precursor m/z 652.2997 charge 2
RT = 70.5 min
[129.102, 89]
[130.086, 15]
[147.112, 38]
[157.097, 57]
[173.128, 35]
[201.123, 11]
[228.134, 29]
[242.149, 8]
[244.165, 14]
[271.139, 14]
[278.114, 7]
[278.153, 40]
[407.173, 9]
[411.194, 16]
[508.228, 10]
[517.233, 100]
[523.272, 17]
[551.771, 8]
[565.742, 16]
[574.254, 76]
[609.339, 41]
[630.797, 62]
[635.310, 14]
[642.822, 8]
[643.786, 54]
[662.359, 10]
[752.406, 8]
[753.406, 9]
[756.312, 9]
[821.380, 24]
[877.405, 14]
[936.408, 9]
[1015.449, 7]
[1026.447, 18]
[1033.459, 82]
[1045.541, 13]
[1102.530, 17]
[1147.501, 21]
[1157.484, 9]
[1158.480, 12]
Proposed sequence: [Carbamyl]-INPDEREEMK
Certainty: 0.99
Modified residues: carbamylation on the N-terminus
Formula: C52H86N16O21S
Calculated monoisotopic mass: 1302.5874 Da
Intensity explained: 68%
Backbone bonds with an ion: 6 of 9
Protein: Glutamate--cysteine ligase regulatory subunit (GCLM, P48507)
Protein positions: 81-90
Order not shown by the fragments: E5-E8
Explained peaks: {"129.102": "a1", "130.086": "y1-NH3", "147.112": "y1", "157.097": "b1", "271.139": "b2", "278.153": "y2", "411.194": "y6^2+", "508.228": "y8-H2O^2+", "517.233": "y8^2+", "565.742": "y9-NH3^2+", "574.254": "y9^2+", "643.786": "parent-NH3^2+", "756.312": "int(PDEREE)", "821.380": "y6", "936.408": "y7", "1015.449": "y8-H2O", "1026.447": "b8", "1033.459": "y8", "1147.501": "y9", "1157.484": "b9", "1158.480": "b9 isotope"}

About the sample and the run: The sample was prepared from Homo sapiens. The sample: material: cell line; strain: 59M. The protein sample was treated with trypsin for digestion. Fragmentation technique: HCD.